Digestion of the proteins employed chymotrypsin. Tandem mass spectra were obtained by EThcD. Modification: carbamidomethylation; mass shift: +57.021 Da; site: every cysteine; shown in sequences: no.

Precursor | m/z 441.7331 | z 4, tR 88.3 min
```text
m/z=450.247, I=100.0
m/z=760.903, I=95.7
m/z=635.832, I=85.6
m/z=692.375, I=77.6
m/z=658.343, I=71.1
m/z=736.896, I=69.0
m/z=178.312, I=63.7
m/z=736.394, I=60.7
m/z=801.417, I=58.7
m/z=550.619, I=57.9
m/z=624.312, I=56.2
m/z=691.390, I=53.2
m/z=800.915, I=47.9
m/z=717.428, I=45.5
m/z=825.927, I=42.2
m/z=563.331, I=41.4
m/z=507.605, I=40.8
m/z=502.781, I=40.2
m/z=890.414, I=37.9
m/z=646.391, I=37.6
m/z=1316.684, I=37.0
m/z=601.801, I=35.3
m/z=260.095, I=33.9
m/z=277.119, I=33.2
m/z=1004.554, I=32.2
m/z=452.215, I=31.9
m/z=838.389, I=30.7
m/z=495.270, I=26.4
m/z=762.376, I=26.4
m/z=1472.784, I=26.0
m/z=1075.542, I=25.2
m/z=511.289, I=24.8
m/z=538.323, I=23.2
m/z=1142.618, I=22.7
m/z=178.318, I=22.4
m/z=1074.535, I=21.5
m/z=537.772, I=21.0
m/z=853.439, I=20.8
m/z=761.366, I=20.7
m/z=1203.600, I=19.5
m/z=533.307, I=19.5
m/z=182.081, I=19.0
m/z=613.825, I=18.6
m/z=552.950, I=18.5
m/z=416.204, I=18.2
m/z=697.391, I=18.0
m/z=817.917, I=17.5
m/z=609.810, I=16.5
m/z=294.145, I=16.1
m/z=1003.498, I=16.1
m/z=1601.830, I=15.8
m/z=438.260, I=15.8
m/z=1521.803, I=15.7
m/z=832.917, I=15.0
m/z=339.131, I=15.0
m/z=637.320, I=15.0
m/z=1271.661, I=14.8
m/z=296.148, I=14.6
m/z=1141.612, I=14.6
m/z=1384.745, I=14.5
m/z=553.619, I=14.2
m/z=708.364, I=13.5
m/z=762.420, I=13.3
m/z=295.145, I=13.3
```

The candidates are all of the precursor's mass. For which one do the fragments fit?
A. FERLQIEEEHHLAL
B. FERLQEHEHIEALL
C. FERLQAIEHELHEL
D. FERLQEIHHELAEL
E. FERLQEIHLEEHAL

Final answer: C, FERLQAIEHELHEL.

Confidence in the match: 99%
Annotation: b2 277.119, c2 294.145, c7++ 438.260, c3 450.247, z4 495.270, c8++ 502.781, c12+++ 507.605, y4 511.289, z9++ 537.772, c13+++ 550.619, c4 563.331, z10++ 601.801, y10++ 609.810, z5 624.312, c10++ 635.832, z11++ 658.343, c5 691.390, c11++ 692.375, z12++ 736.394, z12++ isotope 736.896, c12++ 760.903, z6 761.366, z6+H 762.376, c6 762.420, z13++ 800.915, z13++ isotope 801.417, z7 890.414, z8 1003.498, c8 1004.554, z9 1074.535, z9+H 1075.542, c9 1141.612, z10+H 1203.600, z11+H 1316.684, z12+H 1472.784, z13+H 1601.830